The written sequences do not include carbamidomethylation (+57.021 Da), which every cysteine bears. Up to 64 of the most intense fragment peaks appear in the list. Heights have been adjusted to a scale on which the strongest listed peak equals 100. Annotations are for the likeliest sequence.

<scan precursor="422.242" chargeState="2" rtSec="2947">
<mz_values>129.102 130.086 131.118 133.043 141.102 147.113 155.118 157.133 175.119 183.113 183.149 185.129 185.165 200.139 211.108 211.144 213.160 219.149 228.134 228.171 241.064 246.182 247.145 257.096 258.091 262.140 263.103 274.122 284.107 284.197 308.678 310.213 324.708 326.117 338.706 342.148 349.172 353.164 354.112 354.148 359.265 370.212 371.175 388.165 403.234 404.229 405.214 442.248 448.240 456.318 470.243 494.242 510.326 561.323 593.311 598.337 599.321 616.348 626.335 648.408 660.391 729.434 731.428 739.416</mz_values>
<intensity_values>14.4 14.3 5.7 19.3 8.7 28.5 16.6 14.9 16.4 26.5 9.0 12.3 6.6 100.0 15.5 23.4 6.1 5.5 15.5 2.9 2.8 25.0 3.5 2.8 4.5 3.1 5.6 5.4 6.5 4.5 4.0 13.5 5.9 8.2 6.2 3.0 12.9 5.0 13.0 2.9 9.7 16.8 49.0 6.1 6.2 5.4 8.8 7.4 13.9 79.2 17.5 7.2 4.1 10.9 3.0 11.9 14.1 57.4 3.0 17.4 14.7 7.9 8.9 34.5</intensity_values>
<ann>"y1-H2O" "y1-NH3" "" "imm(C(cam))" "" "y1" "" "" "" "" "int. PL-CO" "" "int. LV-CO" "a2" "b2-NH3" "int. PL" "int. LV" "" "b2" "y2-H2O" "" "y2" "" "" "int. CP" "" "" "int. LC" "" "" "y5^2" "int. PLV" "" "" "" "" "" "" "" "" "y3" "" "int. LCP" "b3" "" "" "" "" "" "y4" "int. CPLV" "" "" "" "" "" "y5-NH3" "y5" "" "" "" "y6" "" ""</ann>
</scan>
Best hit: NLCPLVK (confidence 99%)
PTMs: only the fixed ones
Chemical formula: C37H66N10O10S
Theoretical neutral mass: 842.4684 Da
Explained intensity: 60%
Bonds covered: 6 of 6
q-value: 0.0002
Protein: 2-hydroxyacyl-CoA dehydratase (GQ588_12615, A0A857DJ96)
Organism: Dehalobacter restrictus
Neutral mass: 842.469 Da
Further peaks fit a co-eluting peptide: LAVIVSDK (2+), giving 185.129 b2, 262.140 y2, 284.197 b3, 349.172 y3, 448.240 y4, 561.323 y5, 660.391 y6, 731.428 y7

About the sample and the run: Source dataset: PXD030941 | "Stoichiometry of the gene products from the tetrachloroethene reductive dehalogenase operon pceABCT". Sample from Dehalobacter restrictus. Enzyme used for proteolysis: trypsin. The measurements used Orbitrap Exploris 480 as the mass spectrometer and HCD for fragmentation.